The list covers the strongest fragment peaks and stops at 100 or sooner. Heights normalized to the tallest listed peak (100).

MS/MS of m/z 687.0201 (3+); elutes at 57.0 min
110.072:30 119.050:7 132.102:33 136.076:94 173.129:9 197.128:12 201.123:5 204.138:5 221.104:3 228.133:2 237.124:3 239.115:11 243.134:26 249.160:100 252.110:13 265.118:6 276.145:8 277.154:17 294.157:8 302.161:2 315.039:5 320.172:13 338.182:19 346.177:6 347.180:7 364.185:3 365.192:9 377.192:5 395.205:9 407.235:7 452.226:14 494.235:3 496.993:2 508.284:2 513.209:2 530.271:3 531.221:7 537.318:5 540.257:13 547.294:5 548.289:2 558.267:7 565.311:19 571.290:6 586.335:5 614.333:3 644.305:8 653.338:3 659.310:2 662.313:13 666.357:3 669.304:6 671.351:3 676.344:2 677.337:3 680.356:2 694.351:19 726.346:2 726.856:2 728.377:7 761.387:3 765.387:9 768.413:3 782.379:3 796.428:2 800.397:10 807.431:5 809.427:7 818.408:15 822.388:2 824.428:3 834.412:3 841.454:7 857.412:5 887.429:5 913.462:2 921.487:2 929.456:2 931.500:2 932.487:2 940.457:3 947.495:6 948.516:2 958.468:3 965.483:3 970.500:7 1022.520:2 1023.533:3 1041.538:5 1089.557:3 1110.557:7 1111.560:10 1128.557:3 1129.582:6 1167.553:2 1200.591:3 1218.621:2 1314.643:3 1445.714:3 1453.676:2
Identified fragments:
132.10  y1
662.31  y5
761.39  y6
818.41  y7
931.50  y8
1089.56  y10
1218.62  y11
666.36  y12++
1445.71  y13
277.15  b2
364.19  b3
614.33  b5
728.38  b6
841.45  b7
970.50  b8
1041.54  b9
1128.56  b10
243.13  y2-H2O
644.31  y5-H2O
800.40  y7-H2O
913.46  y8-H2O
1200.59  y11-H2O
346.18  b3-H2O
824.43  b7-NH3
1023.53  b9-H2O
1110.56  b10-H2O
1111.56  b10-NH3
809.43  b15-H2O++
249.16  a2
586.34  a5
173.13  IS-CO internal
201.12  IS internal
221.10  HT-H2O internal
228.13  NL internal
237.12  TY-CO internal
239.12  HT internal
252.11  HN internal
265.12  TY internal
294.16  GVH internal
320.17  SIH-H2O internal
338.18  SIH internal
365.19  IHN internal
395.21  GVHT internal
452.23  SIHN internal
494.24  HNLE internal
531.22  HTYE internal
110.07  immonium H
136.08  immonium Y
Likeliest peptide: YISIHNLEASLGVHTYEL (0.99)
Mods: none; Elemental formula: C94H143N23O29; Theoretical neutral mass: 2058.0422 Da; Error: -1.8 ppm; Share of listed intensity explained: 70%; Cleavages seen: 12 of 17; From protein: Cathepsin K (CTSK, P43235); Residues: 56-73; Observed mass: 2058.038 Da; Order taken from the database: Y1-I2, I4-H5, H14-E17

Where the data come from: Species of origin: Homo sapiens. Fragmented using HCD.